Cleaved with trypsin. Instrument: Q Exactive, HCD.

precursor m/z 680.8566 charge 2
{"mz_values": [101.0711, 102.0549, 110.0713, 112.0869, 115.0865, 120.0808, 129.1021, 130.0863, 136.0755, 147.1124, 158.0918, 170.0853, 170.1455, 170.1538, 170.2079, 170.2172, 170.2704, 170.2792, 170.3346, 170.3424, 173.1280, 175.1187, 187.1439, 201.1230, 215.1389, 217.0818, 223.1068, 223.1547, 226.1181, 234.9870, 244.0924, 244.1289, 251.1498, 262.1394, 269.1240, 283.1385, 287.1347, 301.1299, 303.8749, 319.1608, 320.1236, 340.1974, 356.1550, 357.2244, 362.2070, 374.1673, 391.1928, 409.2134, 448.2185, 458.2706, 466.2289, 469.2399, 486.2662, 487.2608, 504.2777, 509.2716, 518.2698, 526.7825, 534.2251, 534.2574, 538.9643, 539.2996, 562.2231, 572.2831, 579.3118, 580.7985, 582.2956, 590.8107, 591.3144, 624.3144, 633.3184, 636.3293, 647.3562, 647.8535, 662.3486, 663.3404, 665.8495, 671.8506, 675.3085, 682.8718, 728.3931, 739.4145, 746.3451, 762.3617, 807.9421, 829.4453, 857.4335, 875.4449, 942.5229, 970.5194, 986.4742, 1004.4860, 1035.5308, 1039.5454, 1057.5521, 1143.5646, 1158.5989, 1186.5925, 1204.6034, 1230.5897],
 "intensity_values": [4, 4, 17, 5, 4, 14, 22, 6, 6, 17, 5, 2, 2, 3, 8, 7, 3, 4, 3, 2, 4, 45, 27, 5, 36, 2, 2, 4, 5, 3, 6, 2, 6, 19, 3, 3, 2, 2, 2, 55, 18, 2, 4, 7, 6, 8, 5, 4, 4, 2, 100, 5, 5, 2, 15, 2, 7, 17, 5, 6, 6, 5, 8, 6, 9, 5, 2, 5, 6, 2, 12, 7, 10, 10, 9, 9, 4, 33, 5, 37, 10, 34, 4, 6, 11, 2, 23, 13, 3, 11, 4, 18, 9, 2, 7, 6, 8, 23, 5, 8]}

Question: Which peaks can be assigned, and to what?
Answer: {"immonium E": 102.0549, "immonium R-NH3": 112.0869, "y1-NH3": 158.0918, "a2": 173.1280, "y1": 175.1187, "b2": 201.1230, "y2-NH3": 287.1347, "b3-NH3": 340.1974, "b3": 357.2244, "y3-NH3": 374.1673, "y3": 391.1928, "a4": 458.2706, "b4-NH3": 469.2399, "b4": 486.2662, "y4": 504.2777, "y9-NH3++": 572.2831, "y9++": 580.7985, "y10++": 624.3144, "y5": 633.3184, "precursor-H2O++": 671.8506, "b6": 728.3931, "y6": 762.3617, "a7": 829.4453, "b7": 857.4335, "y7": 875.4449, "a8": 942.5229, "b8": 970.5194, "y8-H2O": 986.4742, "y8": 1004.4860, "b9-H2O": 1039.5454, "b9": 1057.5521, "y9-NH3": 1143.5646, "a10": 1158.5989, "b10": 1186.5925, "y10-NH3": 1230.5897}

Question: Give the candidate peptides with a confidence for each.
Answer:
1. LSRELEEISER | 99%

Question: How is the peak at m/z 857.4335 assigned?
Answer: Ion b7 is the peak at m/z 857.4335: the first 7 residues (LSRELEE), charge 1+.

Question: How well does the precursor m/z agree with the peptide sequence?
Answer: The calculated value is m/z 680.8570, and the resulting error is -0.6 ppm.